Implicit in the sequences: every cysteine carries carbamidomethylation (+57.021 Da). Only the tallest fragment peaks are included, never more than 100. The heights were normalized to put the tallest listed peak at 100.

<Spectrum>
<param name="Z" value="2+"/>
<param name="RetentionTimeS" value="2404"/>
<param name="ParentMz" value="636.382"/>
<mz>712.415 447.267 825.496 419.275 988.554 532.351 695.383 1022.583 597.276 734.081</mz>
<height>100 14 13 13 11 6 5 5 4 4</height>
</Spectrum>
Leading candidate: LGIYIPLGGVNR (0.90)
Elemental formula: C59H98N16O15
Calculated mass: 1270.7398 Da
Bond coverage: 3 of 11
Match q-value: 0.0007
Measured neutral mass: 1270.749 Da
Fragment assignments:
| m/z | ion |
|---|---|
| 712.415 | y7 |
| 825.496 | y8 |
| 988.554 | y9 |
| 447.267 | b4 |
| 695.383 | y7-17 |

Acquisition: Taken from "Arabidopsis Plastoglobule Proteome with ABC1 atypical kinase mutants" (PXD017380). The sample was prepared from Arabidopsis thaliana. Experimental condition: strain: Col-0; time: 2.5 weeks growth; medium: soil, 16 hour photoperiod. Proteins were proteolysed with trypsin. Instrument: Q Exactive.